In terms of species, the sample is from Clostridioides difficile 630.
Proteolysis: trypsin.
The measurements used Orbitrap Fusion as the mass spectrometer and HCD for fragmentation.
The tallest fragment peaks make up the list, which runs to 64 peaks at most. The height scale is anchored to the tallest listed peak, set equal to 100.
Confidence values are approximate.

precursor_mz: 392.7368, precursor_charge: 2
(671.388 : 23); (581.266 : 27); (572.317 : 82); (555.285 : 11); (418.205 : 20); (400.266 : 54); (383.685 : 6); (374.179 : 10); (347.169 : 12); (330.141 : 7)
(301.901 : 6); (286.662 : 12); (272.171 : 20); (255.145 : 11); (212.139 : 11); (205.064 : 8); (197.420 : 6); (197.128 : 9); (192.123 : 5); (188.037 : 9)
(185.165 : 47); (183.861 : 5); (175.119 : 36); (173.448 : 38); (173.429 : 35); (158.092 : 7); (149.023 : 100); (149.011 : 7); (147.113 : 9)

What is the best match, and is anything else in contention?
LVGDKPR
Certainty: secure, 99%
Next best: none found

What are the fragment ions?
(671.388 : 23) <y6>; (581.266 : 27) <unassigned>; (572.317 : 82) <y5>; (555.285 : 11) <y5-NH3>; (418.205 : 20) <unassigned>; (400.266 : 54) <y3>; (383.685 : 6) <unassigned>; (374.179 : 10) <unassigned>; (347.169 : 12) <unassigned>; (330.141 : 7) <unassigned>
(301.901 : 6) <unassigned>; (286.662 : 12) <y5++>; (272.171 : 20) <y2>; (255.145 : 11) <y2-NH3>; (212.139 : 11) <unassigned>; (205.064 : 8) <unassigned>; (197.420 : 6) <unassigned>; (197.128 : 9) <unassigned>; (192.123 : 5) <unassigned>; (188.037 : 9) <unassigned>
(185.165 : 47) <a2>; (183.861 : 5) <unassigned>; (175.119 : 36) <y1>; (173.448 : 38) <unassigned>; (173.429 : 35) <unassigned>; (158.092 : 7) <y1-NH3>; (149.023 : 100) <unassigned>; (149.011 : 7) <unassigned>; (147.113 : 9) <unassigned>

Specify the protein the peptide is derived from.
Ribosome biogenesis GTPase A (CD630_12580, Q18BC0), residues 51 to 57.

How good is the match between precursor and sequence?
Using the theoretical m/z of 392.7374, one obtains an error of -1.6 ppm.

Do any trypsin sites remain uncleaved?
None were missed.

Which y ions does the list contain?
y1, y2, y3, y5 and y6.